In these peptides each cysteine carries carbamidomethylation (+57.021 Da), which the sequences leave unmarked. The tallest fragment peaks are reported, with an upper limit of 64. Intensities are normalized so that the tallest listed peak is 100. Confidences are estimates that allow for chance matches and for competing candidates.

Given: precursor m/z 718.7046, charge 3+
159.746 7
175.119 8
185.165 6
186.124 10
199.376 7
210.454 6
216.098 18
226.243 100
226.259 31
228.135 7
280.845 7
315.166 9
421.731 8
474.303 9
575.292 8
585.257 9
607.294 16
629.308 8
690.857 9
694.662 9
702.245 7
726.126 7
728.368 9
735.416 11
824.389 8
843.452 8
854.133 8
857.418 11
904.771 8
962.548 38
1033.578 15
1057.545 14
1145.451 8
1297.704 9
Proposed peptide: SQVAGWVETYAGGLNFVTVR (high)
Monoisotopic mass: 2153.0906 Da | Error: +0.7 ppm | Explained intensity: 31% | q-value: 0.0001 | Observed mass: 2153.092 Da | Order not shown by the fragments: S1-Q2, A4-W6, T9-Y10, G12-L14, N15-F16, V17-V19
Peak assignments:
y1	175.119
y4	474.303
y6	735.416
y9	962.548
y10	1033.578
b2	216.098
b3	315.166
b6	629.308
b7	728.368
b8	857.418
VAG internal	228.135

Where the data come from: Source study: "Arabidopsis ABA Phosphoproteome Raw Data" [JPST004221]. The sample analysed here came from Arabidopsis thaliana. Phosphopeptides enriched by HAMMOC (hydroxy acid-modified metal oxide chromatography); label-free quantification by data-dependent acquisition on a Q Exactive. Recorded for this sample: strain: Col-0; genotype: wild type; material: shoot; treatment: abscisic acid (ABA); dose: 50 µM; time: 90 min; extract: phosphopeptide enrichment (HAMMOC). Enzymatic digestion was performed using trypsin. For these measurements the instrument was Q Exactive and fragmentation was done by HCD.